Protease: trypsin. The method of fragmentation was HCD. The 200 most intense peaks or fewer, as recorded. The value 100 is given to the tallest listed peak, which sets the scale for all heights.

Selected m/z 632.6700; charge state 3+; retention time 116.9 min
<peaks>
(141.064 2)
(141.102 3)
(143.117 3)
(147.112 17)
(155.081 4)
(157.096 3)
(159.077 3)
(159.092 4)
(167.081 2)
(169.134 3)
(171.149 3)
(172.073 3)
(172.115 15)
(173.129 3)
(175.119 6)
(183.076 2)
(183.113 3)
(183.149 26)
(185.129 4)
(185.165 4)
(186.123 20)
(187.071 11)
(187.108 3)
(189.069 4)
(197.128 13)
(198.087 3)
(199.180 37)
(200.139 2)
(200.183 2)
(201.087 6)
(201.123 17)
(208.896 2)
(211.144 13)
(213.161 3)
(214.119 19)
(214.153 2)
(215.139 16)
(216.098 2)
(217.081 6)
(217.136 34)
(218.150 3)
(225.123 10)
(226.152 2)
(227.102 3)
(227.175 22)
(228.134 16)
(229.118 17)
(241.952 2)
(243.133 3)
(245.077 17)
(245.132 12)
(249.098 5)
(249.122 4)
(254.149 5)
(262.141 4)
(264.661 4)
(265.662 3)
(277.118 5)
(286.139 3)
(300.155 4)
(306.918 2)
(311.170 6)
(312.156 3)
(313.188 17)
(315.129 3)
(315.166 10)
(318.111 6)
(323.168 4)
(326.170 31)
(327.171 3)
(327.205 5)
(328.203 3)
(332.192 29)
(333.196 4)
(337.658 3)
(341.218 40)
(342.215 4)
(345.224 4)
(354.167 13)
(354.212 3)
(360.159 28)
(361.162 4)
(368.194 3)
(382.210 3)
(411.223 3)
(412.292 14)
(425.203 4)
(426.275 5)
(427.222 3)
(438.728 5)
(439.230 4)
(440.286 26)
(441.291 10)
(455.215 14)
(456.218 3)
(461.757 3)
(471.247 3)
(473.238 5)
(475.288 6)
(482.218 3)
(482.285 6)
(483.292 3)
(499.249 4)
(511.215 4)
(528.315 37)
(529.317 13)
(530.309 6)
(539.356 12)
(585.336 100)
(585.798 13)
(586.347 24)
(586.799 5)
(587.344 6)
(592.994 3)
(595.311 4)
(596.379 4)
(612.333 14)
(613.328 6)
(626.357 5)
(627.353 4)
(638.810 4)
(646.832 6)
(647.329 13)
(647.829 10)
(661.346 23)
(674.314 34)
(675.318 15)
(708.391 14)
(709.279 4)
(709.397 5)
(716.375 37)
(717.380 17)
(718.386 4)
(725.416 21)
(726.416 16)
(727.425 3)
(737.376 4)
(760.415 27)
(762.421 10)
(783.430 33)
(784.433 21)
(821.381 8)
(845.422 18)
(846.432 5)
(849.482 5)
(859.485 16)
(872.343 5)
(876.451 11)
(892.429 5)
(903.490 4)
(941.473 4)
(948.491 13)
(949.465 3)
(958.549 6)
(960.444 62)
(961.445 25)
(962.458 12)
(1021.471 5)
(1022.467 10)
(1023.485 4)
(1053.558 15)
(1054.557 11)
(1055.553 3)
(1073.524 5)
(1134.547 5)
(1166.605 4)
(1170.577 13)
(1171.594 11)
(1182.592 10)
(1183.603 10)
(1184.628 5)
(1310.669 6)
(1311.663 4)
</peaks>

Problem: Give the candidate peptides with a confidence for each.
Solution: MIDLIQEGNVGLMHAVR
Est. probability: 90%

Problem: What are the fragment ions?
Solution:
* 175.119 = y1
* 345.224 = y3
* 482.285 = y4
* 613.328 = y5
* 783.430 = y7
* 1053.558 = y10
* 1182.592 = y11
* 1310.669 = y12
* 245.132 = b2
* 360.159 = b3
* 473.238 = b4
* 1170.577 = b11
* 328.203 = y3-NH3
* 646.832 = y12-H2O^2+
* 647.329 = y12-NH3^2+
* 760.415 = y14-NH3^2+
* 217.136 = a2
* 948.491 = precursor^2+
* 361.162 = b3 iso1
* 483.292 = y4 iso1
* 647.829 = y12-NH3^2+ iso1
* 784.433 = y7 iso1
* 1054.557 = y10 iso1
* 1055.553 = y10 iso2
* 1183.603 = y11 iso1
* 1311.663 = y12 iso1
Likely co-fragmented peptide: IINVVGEPIDEMGPVNAK, charge 3, m/z 632.34; its peaks: y1 147.112, y2 218.150, b2 227.175, y3 332.192, b3 341.218, b4 440.286, y5 528.315, b5 539.356, y6 585.336, b6 596.379, y7 716.375, b7 725.416, y8 845.422, y9 960.444, y10 1073.524